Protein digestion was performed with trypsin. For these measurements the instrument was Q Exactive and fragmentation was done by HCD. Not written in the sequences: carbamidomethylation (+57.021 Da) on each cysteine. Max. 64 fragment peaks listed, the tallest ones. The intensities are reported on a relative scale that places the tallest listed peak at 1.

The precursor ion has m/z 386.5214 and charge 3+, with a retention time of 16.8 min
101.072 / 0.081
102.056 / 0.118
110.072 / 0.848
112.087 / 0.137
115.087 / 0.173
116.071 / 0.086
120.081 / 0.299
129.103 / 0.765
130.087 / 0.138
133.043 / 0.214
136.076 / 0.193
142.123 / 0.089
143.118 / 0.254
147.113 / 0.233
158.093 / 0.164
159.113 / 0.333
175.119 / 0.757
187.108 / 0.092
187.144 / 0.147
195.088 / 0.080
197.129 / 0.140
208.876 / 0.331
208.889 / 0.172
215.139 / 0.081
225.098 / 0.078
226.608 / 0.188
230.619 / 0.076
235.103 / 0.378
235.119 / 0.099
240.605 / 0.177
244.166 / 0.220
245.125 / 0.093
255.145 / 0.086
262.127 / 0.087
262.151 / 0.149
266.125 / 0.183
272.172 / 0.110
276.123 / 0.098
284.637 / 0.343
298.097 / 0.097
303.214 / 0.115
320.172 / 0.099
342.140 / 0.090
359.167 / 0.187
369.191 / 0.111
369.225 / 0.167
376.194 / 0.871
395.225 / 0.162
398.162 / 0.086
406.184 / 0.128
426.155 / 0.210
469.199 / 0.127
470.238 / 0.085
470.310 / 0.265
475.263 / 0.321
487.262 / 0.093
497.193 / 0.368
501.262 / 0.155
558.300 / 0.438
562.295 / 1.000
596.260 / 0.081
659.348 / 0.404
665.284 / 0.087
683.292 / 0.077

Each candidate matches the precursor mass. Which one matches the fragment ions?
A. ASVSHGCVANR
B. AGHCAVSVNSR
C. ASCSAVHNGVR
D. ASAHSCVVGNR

AGHCAVSVNSR, listed as B. Counting the matched b and y ions gives 1 for A, 10 for B, 1 for C and 1 for D.

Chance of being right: 99%
Fragment matches: 175.119: y1+, 262.151: y2+, 376.194: y3+, 475.263: y4+, 562.295: y5+, 266.125: b3+, 426.155: b4+, 497.193: b5+, 596.260: b6+, 683.292: b7+, 158.093: y1-NH3+, 245.125: y2-NH3+, 359.167: y3-NH3+, 665.284: b7-H2O+, 101.072: a2+, 398.162: a4+, 469.199: a5+, 110.072: Imm-H, 112.087: Imm-R-NH3, 133.043: Imm-C(cam)